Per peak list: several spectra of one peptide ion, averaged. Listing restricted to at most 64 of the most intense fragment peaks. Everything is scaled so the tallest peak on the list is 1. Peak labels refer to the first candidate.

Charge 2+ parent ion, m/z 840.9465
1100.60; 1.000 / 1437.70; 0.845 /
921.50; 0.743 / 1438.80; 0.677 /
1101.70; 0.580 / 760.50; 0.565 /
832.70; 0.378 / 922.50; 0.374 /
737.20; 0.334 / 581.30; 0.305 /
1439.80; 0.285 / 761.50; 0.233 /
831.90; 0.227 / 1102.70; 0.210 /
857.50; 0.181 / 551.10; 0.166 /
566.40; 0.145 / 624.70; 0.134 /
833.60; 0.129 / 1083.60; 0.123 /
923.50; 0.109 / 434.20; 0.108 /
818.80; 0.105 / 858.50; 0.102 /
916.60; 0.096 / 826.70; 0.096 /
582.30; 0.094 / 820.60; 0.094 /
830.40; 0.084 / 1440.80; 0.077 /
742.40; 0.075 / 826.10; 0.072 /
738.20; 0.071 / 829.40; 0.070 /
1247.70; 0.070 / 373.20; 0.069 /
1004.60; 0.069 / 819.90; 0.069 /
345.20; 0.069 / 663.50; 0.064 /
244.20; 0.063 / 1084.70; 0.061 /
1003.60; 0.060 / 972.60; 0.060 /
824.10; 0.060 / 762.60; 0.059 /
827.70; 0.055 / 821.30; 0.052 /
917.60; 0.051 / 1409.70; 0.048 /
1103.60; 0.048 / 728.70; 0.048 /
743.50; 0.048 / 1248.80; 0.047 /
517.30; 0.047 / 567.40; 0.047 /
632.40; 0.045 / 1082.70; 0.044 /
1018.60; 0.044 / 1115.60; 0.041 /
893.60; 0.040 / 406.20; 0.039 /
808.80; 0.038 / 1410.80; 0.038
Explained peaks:
244.20: y(2) +PK
566.40: y(5) +PPQ
663.50: y(6) +P
760.50: y(7) +P
916.60: y(8) +R
1003.60: y(9) +S
1100.60: y(10) +P
551.10: y(10)^2
1247.70: y(11) +F
624.70: y(11)^2
737.20: y(13)^2 +PQ
434.20: b(4)
581.30: b(5) +F
921.50: b(8) +PSR
1018.60: b(9) +P
1115.60: b(10) +P
1437.70: b(13) +PPQ
1082.70: y(10)-H2O
1083.60: y(10)-NH3
406.20: a(4)
1409.70: a(13)
831.90: prec-H2O^2
567.40: y(5) 13C
582.30: b(5) 13C
761.50: y(7) 13C
917.60: y(8) 13C
922.50: b(8) 13C
1084.70: y(10)-NH3 13C
1101.70: y(10) 13C
1248.80: y(11) 13C
1438.80: b(13) 13C
Top hit: Q[Gln->pyro-Glu]PPQFPSRPPPPQPK
How sure: 99%
Modified residues: cyclisation to pyroglutamate on Q1; Elemental formula: C79H117N21O20; Bonds covered: 9 of 14; Residues whose order the peaks leave open: Q1-P2, P3-Q4, P11-Q13, P14-K15

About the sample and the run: The material is from Rattus norvegicus. Method used for fragmentation: CID. The fragment scans are low resolution (about ±0.5 m/z).